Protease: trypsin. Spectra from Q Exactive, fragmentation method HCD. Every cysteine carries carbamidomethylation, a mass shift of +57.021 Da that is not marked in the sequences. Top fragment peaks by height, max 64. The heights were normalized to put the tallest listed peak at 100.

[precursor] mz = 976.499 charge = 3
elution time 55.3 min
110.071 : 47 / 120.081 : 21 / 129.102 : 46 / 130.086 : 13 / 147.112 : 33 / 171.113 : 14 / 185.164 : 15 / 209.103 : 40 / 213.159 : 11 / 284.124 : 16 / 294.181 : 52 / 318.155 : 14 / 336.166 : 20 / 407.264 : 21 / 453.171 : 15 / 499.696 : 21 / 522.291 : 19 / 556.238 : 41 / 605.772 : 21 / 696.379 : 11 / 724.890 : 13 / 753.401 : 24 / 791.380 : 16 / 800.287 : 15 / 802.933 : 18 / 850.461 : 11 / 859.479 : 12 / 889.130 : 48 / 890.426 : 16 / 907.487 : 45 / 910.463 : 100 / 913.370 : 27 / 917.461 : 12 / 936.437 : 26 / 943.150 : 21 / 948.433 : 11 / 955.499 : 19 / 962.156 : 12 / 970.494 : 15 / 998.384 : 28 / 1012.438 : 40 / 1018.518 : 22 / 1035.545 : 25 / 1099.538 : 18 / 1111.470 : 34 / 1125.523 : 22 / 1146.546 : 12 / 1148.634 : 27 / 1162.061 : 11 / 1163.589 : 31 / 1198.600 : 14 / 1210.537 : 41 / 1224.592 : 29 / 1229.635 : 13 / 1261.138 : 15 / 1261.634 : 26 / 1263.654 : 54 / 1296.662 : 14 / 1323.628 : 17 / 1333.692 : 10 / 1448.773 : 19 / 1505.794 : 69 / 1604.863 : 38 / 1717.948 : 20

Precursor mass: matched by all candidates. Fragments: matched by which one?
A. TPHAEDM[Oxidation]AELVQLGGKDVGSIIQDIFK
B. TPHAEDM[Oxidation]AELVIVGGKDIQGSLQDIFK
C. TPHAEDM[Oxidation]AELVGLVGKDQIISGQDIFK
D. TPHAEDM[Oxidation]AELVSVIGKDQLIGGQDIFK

Answer: B
Ion matches (b and y): 15 for A, 28 for B, 22 for C and 15 for D.

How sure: 0.99
What each peak is: y1 at 147.112; y2 at 294.181; y3 at 407.264; y4 at 522.291; y7 at 850.461; y8 at 907.487; y9 at 1035.545; y10 at 1148.634; y11 at 1263.654; y12^2 at 696.379; y13 at 1448.773; y13^2 at 724.890; y14 at 1505.794; y14^2 at 753.401; y15 at 1604.863; y15^2 at 802.933; y16 at 1717.948; y16^2 at 859.479; y24^2 at 1296.662; y25^3 at 910.463; b3 at 336.166; b9 at 998.384; b9^2 at 499.696; b10 at 1111.470; b10^2 at 556.238; b11 at 1210.537; b11^2 at 605.772; b12 at 1323.628; b17^2 at 890.426; y1-H2O at 129.102; y1-NH3 at 130.086; y9-NH3 at 1018.518; b3-H2O at 318.155; b11-CH4SO at 1146.546; a2 at 171.113; precursor-H2O^3 at 970.494; internal LV-CO at 185.164; internal HA at 209.103; internal LV at 213.159; internal HAED at 453.171; immonium H at 110.071; immonium F at 120.081